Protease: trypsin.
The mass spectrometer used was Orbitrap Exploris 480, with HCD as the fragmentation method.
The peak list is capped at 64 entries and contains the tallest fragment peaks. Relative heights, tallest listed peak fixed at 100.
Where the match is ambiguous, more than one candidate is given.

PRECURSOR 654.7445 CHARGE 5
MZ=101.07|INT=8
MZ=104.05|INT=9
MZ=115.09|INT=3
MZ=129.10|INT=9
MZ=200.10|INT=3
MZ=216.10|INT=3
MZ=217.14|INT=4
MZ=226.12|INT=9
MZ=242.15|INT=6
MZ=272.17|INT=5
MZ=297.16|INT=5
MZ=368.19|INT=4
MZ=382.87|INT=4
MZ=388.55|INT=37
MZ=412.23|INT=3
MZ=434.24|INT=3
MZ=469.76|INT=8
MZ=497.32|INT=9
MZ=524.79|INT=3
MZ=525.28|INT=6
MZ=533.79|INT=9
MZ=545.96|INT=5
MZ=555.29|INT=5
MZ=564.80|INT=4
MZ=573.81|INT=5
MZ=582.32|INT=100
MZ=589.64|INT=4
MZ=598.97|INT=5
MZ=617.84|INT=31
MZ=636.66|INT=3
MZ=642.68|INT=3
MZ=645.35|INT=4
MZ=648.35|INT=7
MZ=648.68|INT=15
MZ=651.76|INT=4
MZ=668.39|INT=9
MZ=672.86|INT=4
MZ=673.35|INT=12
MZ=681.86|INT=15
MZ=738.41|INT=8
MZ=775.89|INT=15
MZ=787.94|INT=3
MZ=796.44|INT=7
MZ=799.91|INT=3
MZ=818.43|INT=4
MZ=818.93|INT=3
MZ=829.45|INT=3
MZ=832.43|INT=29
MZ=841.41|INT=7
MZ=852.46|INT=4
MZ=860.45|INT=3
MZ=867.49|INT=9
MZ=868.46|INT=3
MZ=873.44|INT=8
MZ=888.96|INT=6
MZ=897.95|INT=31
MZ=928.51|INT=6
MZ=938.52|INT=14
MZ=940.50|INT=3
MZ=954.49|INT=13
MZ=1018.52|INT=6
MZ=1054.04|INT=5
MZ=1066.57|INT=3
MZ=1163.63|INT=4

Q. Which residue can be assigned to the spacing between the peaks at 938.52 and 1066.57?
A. Taking the difference yields 128.05, in agreement with glutamine (Q), residue mass 128.06.

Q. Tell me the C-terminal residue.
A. R, that is, arginine.

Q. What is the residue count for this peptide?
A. 30 residues.

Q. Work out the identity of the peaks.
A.
ion	m/z
imm Q	101.07
imm M	104.05
QA internal	200.10
PQ internal	226.12
LQ internal	242.15
y2	272.17
QAP internal	297.16
APQA internal	368.19
y11 3+	388.55
y12 3+	412.23
y8 2+	434.24
y9 2+	469.76
y4	497.32
y10-NH3 2+	525.28
y10 2+	533.79
b15 3+	555.29
y11-NH3 2+	573.81
y11 2+	582.32
b16 3+	598.97
y12 2+	617.84
b17 3+	636.66
y6	668.39
y13-NH3 2+	673.35
y13 2+	681.86
y14 2+	738.41
b14 2+	775.89
y7	796.44
b8	829.45
b15 2+	832.43
y8	867.49
b16 2+	897.95
b9	928.51
y9	938.52
b17 2+	954.49
b18 2+	1018.52
b19 2+	1054.04
y10	1066.57
y11	1163.63

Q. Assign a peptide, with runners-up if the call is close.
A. VTKDGKEAVSKDYEIMLQAPQAAQGNPKPR
Confidence: 99%
Lower-ranked matches: none in contention

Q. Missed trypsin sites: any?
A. The number of missed sites is 3: after K3, K6 and K11.

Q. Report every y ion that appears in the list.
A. y2, y4, y6, y7, y8, y9, y10, y11, y12, y13 and y14.

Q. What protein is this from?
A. Beta-hexosaminidase Amuc_2136 (Amuc_2136, B2UPR7), residues 83 to 112.